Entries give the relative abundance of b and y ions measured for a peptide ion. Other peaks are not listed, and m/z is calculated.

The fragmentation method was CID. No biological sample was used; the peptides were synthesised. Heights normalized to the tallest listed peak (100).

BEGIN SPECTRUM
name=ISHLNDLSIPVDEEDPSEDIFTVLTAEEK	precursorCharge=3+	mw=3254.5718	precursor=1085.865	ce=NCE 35
peak;m/z;intensidade;atribuição
1;405.198;1;y3
2;476.235;4;y4
3;577.283;8;y5
4;680.336;3;b6
5;690.367;19;y6
6;781.888;1;b14^2
7;789.435;16;y7
8;793.420;9;b7
9;839.402;3;b15^2
10;847.412;3;y15^2
11;880.452;6;b8
12;890.483;15;y8
13;976.455;21;y17^2
14;993.536;47;b9
15;995.966;6;b18^2
16;1033.968;1;y18^2
17;1037.551;23;y9
18;1053.479;4;b19^2
19;1110.021;1;b20^2
20;1132.029;100;y20^2
21;1150.635;5;y10
22;1183.555;4;b21^2
23;1188.571;9;y21^2
24;1189.658;6;b11
25;1232.087;2;y22^2
26;1234.079;1;b22^2
27;1265.662;12;y11
28;1283.613;6;b23^2
29;1288.629;2;y23^2
30;1304.684;3;b12
31;1340.155;1;b24^2
32;1390.679;2;b25^2
33;1394.705;3;y12
34;1426.198;2;b26^2
35;1433.727;1;b13
36;1481.737;4;y13
37;1490.719;1;b27^2
38;1562.770;3;b14
39;1578.790;18;y14
40;1677.797;8;b15
41;1693.817;5;y15
END SPECTRUM

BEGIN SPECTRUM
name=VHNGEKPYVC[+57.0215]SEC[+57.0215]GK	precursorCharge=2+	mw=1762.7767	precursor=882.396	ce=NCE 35
peak;m/z;intensidade;atribuição
1;351.178;6;b3
2;364.165;8;y3
3;408.199;1;b4
4;493.208;2;y4
5;537.242;25;b5
6;580.240;12;y5
7;614.278;3;y10^2
8;665.337;20;b6
9;700.817;2;b12^2
10;740.270;22;y6
11;764.332;58;y13^2
12;780.832;8;b13^2
13;809.343;6;b14^2
14;832.861;28;y14^2
15;839.339;10;y7
16;925.453;6;b8
17;1002.402;3;y8
18;1024.521;18;b9
19;1099.455;100;y9
20;1184.552;7;b10
21;1227.550;23;y10
22;1271.584;3;b11
23;1356.592;3;y11
24;1400.626;12;b12
25;1413.614;16;y12
26;1527.657;17;y13
27;1560.657;2;b13
END SPECTRUM

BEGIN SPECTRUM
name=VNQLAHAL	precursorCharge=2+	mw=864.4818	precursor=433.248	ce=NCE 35
peak;m/z;intensidade;atribuição
1;132.102;4;y1
2;203.139;7;y2
3;214.119;47;b2
4;326.692;11;y6^2
5;332.182;5;b6^2
6;340.198;51;y3
7;342.177;35;b3
8;367.701;20;b7^2
9;383.714;25;y7^2
10;411.235;100;y4
11;455.261;27;b4
12;524.319;69;y5
13;526.298;16;b5
14;652.378;95;y6
15;663.357;10;b6
16;734.394;10;b7
17;766.421;20;y7
END SPECTRUM

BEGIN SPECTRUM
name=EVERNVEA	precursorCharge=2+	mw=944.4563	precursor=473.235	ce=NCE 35
peak;m/z;intensidade;atribuição
1;219.098;17;y2
2;229.118;3;b2
3;318.166;2;y3
4;358.161;1;b3
5;364.190;2;b6^2
6;428.712;100;b7^2
7;432.209;2;y4
8;588.310;3;y5
9;628.305;3;b5
10;717.353;6;y6
11;727.373;20;b6
12;856.416;4;b7
END SPECTRUM

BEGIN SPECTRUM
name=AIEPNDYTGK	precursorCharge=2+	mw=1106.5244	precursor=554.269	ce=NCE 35
peak;m/z;intensidade;atribuição
1;185.128;18;b2
2;204.134;2;y2
3;305.182;4;y3
4;314.171;17;b3
5;397.688;4;y7^2
6;462.209;26;y8^2
7;468.245;5;y4
8;518.751;2;y9^2
9;583.272;1;y5
10;640.294;2;b6
11;697.315;1;y6
12;794.368;100;y7
13;923.411;42;y8
END SPECTRUM

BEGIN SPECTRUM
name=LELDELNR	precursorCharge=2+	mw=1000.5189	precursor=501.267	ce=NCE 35
peak;m/z;intensidade;atribuição
1;243.134;49;b2
2;289.162;6;y2
3;356.218;9;b3
4;380.203;5;y6^2
5;402.246;9;y3
6;444.725;3;y7^2
7;471.245;8;b4
8;531.289;10;y4
9;600.288;4;b5
10;646.315;31;y5
11;713.372;3;b6
12;759.400;100;y6
13;827.415;2;b7
14;888.442;4;y7
END SPECTRUM

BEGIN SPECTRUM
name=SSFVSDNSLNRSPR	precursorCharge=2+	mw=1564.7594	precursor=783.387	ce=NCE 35
peak;m/z;intensidade;atribuição
1;272.172;4;y2
2;322.140;5;b3
3;359.204;10;y3
4;415.236;1;y7^2
5;421.208;1;b4
6;472.257;100;y8^2
7;515.305;2;y4
8;529.771;3;y9^2
9;573.286;3;y10^2
10;622.821;2;y11^2
11;623.267;3;b6
12;629.348;2;y5
13;696.355;5;y12^2
14;737.310;3;b7
15;739.871;7;y13^2
16;742.432;2;y6
17;824.342;2;b8
18;829.464;1;y7
19;943.507;4;y8
20;1051.469;1;b10
21;1207.570;5;b11
22;1294.602;6;b12
23;1391.703;2;y12
END SPECTRUM

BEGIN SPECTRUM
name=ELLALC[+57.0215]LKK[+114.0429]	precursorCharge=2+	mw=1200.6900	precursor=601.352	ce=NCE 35
peak;m/z;intensidade;atribuição
1;243.134;20;b2
2;261.156;25;y1
3;331.686;1;y4^2
4;356.218;17;b3
5;388.228;7;y5^2
6;389.251;24;y2
7;423.747;7;y6^2
8;427.255;20;b4
9;471.278;1;b8^2
10;480.289;37;y7^2
11;502.335;26;y3
12;536.831;6;y8^2
13;540.339;19;b5
14;662.365;100;y4
15;700.370;10;b6
16;775.449;75;y5
17;813.454;14;b7
18;846.487;63;y6
19;941.549;12;b8
20;959.571;23;y7
END SPECTRUM

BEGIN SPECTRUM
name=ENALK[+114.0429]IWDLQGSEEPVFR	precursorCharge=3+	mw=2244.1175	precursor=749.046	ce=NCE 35
peak;m/z;intensidade;atribuição
1;244.093;3;b2
2;259.658;3;y4^2
3;315.130;10;b3
4;322.187;10;y2
5;388.701;2;y6^2
6;392.222;2;b6^2
7;421.256;3;y3
8;428.214;11;b4
9;432.217;3;y7^2
10;460.727;4;y8^2
11;485.261;4;b7^2
12;518.309;87;y4
13;524.757;31;y9^2
14;542.775;19;b8^2
15;581.299;25;y10^2
16;599.317;8;b9^2
17;638.812;22;y11^2
18;647.351;54;y5
19;663.346;23;b10^2
20;670.352;20;b5
21;691.857;24;b11^2
22;731.852;85;y12^2
23;735.373;13;b12^2
24;776.394;31;y6
25;783.436;28;b6
26;788.394;42;y13^2
27;799.894;10;b13^2
28;863.426;40;y7
29;864.415;45;b14^2
30;909.463;93;y14^2
31;912.942;7;b15^2
32;920.447;100;y8
33;962.476;2;b16^2
34;966.005;27;y15^2
35;969.515;16;b7
36;1001.523;29;y16^2
37;1036.010;8;b17^2
38;1048.506;17;y9
39;1058.545;9;y17^2
40;1084.542;8;b8
41;1161.590;5;y10
42;1197.626;8;b9
43;1276.617;4;y11
44;1325.685;1;b10
45;1382.706;1;b11
END SPECTRUM